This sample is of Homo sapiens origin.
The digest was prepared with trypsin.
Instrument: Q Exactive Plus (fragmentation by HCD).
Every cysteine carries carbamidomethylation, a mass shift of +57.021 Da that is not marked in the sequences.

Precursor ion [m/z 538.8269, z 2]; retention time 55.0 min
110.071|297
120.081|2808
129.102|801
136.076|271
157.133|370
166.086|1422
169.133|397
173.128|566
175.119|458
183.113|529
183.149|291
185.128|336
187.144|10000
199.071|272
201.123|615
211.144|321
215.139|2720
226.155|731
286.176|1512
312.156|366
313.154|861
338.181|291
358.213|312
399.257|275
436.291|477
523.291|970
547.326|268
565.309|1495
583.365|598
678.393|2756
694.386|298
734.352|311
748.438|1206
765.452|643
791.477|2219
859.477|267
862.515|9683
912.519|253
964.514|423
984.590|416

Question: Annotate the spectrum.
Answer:
* 175.12 = y1 +R
* 338.18 = y2 +Y
* 565.31 = y4 +NI
* 678.39 = y5 +L
* 791.48 = y6 +L
* 862.52 = y7 +A
* 215.14 = b2 +TI
* 286.18 = b3 +A
* 399.26 = b4 +L
* 187.14 = a2
* 157.13 = internal IA-CO
* 185.13 = internal IA
* 136.08 = imm Y

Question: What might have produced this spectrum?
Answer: {"TIALLNIYR": "99%"}

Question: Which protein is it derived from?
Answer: Splicing factor U2AF 35 kDa subunit (U2AF1, Q01081), residues 45 to 53.

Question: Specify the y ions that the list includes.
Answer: y1, y2, y4, y5, y6 and y7.

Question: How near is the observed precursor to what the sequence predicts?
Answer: A theoretical m/z of 538.8268 puts the error at +0.2 ppm.